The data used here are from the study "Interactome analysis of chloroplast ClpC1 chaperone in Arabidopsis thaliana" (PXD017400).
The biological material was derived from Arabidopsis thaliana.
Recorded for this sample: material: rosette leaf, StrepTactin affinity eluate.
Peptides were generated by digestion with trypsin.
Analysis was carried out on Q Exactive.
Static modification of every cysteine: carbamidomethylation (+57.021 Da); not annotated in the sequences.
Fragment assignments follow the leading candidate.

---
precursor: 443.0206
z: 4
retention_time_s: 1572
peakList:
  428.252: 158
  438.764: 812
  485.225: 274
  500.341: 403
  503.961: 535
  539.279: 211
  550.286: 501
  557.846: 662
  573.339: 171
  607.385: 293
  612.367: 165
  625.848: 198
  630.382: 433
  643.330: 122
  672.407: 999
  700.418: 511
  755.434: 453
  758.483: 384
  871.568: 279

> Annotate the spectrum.
parent-17^4+: 438.764
y9^2+: 557.846
b13^3+: 503.961
y12^2+: 700.418
b13^2+: 755.434
y5: 630.382
y8^2+: 500.341
y6: 758.483
y10^2+: 607.385
y7: 871.568
b5-17: 539.279
b11-18^2+: 625.848
y5-18: 612.367

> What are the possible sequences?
{"KLQGEVDKLKEQILK": "confident"}

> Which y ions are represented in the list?
y5, y6, y7, y8, y9, y10 and y12.